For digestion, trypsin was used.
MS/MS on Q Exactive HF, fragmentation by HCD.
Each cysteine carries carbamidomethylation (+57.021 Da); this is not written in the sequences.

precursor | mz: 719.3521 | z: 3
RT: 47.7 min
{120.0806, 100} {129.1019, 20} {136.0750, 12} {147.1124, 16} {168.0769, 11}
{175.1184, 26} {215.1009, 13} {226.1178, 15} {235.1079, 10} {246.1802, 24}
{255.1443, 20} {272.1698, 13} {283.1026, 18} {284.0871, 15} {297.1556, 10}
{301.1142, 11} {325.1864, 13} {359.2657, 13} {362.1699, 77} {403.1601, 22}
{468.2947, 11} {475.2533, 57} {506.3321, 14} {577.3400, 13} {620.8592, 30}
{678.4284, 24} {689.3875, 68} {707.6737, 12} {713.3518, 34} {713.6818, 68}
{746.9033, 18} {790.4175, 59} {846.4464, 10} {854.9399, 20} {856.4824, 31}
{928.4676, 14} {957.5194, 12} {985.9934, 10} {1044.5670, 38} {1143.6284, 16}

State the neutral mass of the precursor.
Applying (m/z − 1.00728) × 3 yields 2155.034 Da.

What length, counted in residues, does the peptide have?
Residue count: 19.

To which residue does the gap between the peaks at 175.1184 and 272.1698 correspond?
It works out to 97.0514, which fits proline (P) (residue mass 97.0528).

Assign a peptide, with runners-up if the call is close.
QGDFESDHSGYVRPLPVPR (almost certain)

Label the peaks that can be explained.
ion	m/z
imm. F	120.08
imm. Y	136.08
b2-H2O	168.08
y1	175.12
y2-NH3	255.14
y2	272.17
b3-H2O	283.10
b3-NH3	284.09
b3	301.11
y4	468.29
y10^2+	577.34
y11^2+	620.86
y6	678.43
y12^2+	689.39
precursor-H2O^3+	713.35
precursor-NH3^3+	713.68
y13^2+	746.90
y14^2+	790.42
y15^2+	854.94
y16^2+	928.47
y17^2+	985.99